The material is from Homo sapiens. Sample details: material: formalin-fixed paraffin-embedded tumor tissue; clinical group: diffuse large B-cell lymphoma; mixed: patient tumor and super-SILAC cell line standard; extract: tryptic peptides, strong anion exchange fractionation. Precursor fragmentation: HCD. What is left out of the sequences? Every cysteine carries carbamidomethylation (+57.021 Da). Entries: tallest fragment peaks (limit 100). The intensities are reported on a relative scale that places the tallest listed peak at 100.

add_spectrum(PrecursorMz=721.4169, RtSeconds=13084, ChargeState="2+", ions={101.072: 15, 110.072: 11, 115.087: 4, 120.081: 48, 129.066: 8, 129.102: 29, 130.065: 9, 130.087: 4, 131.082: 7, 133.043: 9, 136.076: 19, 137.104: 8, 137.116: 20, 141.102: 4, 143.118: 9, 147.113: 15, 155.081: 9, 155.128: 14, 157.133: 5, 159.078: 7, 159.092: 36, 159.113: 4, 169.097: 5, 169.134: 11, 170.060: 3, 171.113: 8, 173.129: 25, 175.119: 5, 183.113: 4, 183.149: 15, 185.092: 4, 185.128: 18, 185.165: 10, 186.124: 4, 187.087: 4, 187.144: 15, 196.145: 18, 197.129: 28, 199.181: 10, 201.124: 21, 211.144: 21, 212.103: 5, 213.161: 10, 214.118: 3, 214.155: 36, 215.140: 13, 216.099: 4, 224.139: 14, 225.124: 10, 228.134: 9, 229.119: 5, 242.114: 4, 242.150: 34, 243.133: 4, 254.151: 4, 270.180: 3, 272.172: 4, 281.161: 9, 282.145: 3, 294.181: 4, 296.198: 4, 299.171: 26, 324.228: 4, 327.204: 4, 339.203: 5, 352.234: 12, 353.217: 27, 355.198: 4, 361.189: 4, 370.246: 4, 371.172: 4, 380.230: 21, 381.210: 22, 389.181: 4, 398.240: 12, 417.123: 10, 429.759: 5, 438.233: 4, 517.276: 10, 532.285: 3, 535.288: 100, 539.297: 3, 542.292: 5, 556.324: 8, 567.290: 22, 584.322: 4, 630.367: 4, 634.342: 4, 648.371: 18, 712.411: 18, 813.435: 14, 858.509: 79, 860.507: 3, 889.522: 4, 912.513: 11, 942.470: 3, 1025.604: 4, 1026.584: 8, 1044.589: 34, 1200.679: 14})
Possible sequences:
1. QLGVWPLLPGSFK, confident, 99%
Molecular formula: C71H108N16O16
Mass error: +4.4 ppm
Cleavages seen: 10 of 12
Protein match: Coagulation factor V (F5, P12259)
Protein positions: 1858-1870
Organism: Homo sapiens
Residues the ladder does not order: Q1-L2, P6-L7
Matched peaks: 535.288 [y5+] | 858.509 [y8+] | 120.081 [F immonium] | 159.092 [W immonium] | 214.155 [a2+] | 1044.589 [y9+] | 242.150 [b2+] | 129.102 [y1-H2O+] | 299.171 [b3+] | 381.210 [y3+] | 567.290 [b5-NH3+] | 211.144 [internal-PL] | 380.230 [b4-H2O+] | 712.411 [precursor-H2O++] | 648.371 [y6+] | 183.149 [internal-PL-CO] | 101.072 [a1+] | 147.113 [y1+] | 224.139 [b2-H2O+] | 1200.679 [y11+] | 398.240 [b4+] | 225.124 [b2-NH3+] | 517.276 [y5-H2O+] | 281.161 [b3-H2O+] | 143.118 [internal-LG-CO] | 155.081 [internal-PG] | 556.324 [a5+] | 171.113 [internal-LG] | 1026.584 [y9-H2O+] | 429.759 [y8++] | 438.233 [y4+] | 294.181 [y2+] | 389.181 [internal-PGSF] | 324.228 [internal-PLL] | 889.522 [b8-H2O+] | 130.087 [y1-NH3+] | 242.114 [internal-PGS] | 584.322 [b5+] | 355.198 [internal-LPGS] | 370.246 [a4+] | 630.367 [y6-H2O+] | 270.180 [internal-LGV] | 282.145 [b3-NH3+]